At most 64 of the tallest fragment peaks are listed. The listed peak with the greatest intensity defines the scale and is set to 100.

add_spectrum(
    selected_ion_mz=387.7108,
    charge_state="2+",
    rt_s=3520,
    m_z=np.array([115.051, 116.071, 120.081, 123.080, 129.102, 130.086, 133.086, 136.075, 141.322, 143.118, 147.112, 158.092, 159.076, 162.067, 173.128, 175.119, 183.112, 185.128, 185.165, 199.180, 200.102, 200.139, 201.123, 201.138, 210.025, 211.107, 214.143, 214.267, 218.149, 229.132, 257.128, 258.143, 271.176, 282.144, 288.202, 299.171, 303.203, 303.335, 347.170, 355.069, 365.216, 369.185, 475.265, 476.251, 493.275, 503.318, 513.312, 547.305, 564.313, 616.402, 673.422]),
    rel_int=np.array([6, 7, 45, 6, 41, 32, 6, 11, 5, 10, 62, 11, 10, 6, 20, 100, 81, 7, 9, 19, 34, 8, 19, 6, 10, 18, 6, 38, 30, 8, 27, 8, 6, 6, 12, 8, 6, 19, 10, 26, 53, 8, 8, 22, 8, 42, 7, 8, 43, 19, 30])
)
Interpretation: (-17.03)-QVAQFAK
Confidence: confident, 99%
Error: -0.2 ppm; Intensity explained: 51%; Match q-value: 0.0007; Neutral mass: 773.407 Da
Annotated peaks: 120.081 -> F immonium; 129.102 -> y1-H2O+; 130.086 -> y1-NH3+; 147.112 -> y1+; 183.112 -> a2+; 200.102 -> internal AQ; 200.139 -> y2-H2O+; 201.123 -> y2-NH3+; 211.107 -> b2+; 218.149 -> y2+; 282.144 -> b3+; 299.171 -> internal VAQ; 347.170 -> internal AQF; 365.216 -> y3+; 475.265 -> y4-H2O+; 476.251 -> y4-NH3+; 493.275 -> y4+; 564.313 -> y5+

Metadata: The digesting enzyme was trypsin. Source instrument: Q Exactive HF.